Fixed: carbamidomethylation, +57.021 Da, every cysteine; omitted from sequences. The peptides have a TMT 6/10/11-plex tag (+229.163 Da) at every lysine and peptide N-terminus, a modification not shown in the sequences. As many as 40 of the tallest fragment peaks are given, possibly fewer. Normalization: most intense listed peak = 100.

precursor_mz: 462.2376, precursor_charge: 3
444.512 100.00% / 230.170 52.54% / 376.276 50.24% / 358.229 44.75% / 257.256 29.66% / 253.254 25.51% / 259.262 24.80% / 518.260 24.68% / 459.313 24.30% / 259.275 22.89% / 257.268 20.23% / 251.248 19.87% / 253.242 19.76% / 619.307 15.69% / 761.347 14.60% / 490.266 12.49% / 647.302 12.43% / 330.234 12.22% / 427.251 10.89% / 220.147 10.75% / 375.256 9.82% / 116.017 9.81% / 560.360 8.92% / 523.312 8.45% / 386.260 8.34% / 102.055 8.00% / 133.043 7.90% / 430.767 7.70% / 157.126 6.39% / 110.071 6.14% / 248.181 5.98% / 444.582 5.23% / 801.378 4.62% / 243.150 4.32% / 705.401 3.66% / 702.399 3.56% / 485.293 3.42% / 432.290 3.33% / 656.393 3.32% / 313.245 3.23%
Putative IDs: {"QCENTM[Oxidation]K": "high"}
Mods: oxidation on M6; Formula: C50[13C]8H99N13[15N]2O19S2; Explained intensity: 44%; Backbone bonds with an ion: 6 of 6; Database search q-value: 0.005; Observed mass: 1383.691 Da; Order not fixed by the main ion series: none
Marked peaks: 102.06 is immonium E | 133.04 is immonium C(cam) | 230.17 is cleaved tag | 330.23 is a1+ | 358.23 is b1+ | 376.28 is y1+ | 459.31 is y2-CH4SO+ | 490.27 is a2+ | 518.26 is b2+ | 523.31 is y2+ | 560.36 is y3-CH4SO+ | 619.31 is a3+ | 647.30 is b3+ | 761.35 is b4+

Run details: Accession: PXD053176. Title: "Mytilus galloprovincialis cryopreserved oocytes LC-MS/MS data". The sample was sourced from Mytilus galloprovincialis. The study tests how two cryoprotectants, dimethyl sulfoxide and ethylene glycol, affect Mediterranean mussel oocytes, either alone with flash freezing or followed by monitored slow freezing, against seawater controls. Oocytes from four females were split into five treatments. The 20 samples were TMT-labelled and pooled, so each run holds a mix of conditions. Recorded for this sample: material: oocytes; multiplexed conditions: seawater control, DMSO 1.5 M, ethylene glycol 1.5 M, each cryoprotectant with flash freezing or monitored slow freezing; fraction: 4. The sample was digested using trypsin. Mass spectrometer used: LTQ Orbitrap Elite.